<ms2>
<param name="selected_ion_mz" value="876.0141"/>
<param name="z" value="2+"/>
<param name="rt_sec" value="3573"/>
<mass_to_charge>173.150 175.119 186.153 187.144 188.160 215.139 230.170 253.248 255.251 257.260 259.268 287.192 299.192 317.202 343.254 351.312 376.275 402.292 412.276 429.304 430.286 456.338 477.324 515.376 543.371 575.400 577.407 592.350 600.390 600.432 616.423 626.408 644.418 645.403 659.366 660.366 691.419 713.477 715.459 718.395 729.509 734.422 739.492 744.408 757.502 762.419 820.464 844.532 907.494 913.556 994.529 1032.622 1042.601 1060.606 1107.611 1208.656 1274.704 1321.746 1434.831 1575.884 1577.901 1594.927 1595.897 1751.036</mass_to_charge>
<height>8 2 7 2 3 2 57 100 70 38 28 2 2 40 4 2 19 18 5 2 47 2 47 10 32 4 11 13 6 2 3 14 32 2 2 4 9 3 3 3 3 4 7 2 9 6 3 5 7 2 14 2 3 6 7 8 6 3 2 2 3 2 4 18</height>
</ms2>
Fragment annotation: 376.275 [y1+], 477.324 [y2+], 592.350 [y3+], 691.419 [y4+], 820.464 [y5+], 907.494 [y6+], 994.529 [y7+], 1107.611 [y8+], 1208.656 [y9+], 1321.746 [y10+], 1434.831 [y11+], 317.202 [b1+], 430.286 [b2+], 543.371 [b3+], 644.418 [b4+], 757.502 [b5+], 844.532 [b6+], 1060.606 [b8+], 1274.704 [b10+], 412.276 [b2-H2O+], 626.408 [b4-H2O+], 739.492 [b5-H2O+], 913.556 [b7-H2O+], 1042.601 [b8-H2O+], 402.292 [a2+], 515.376 [a3+], 616.423 [a4+], 729.509 [a5+], 187.144 [int IT-CO], 215.139 [int IT], 230.170 [tag ion]
Peptide call: (+229.16)-SLITISSEVDTK(+229.16)
Match confidence: 0.99
Chemical formula: C71[13C]8H137N15[15N]2O26 | Error: +0.4 ppm | Matched intensity: 55% | Backbone bonds with an ion: 11 of 11 | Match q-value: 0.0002 | Taxon: Pisum sativum | Precursor neutral mass: 1750.014 Da | Order not fixed by the main ion series: none

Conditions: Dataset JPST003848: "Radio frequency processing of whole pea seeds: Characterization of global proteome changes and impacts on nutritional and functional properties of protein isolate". Sample organism: Lathyrus oleraceus subsp. oleraceus. Sample details: material: seed protein isolate. Protein cleavage by trypsin. Run on Q Exactive.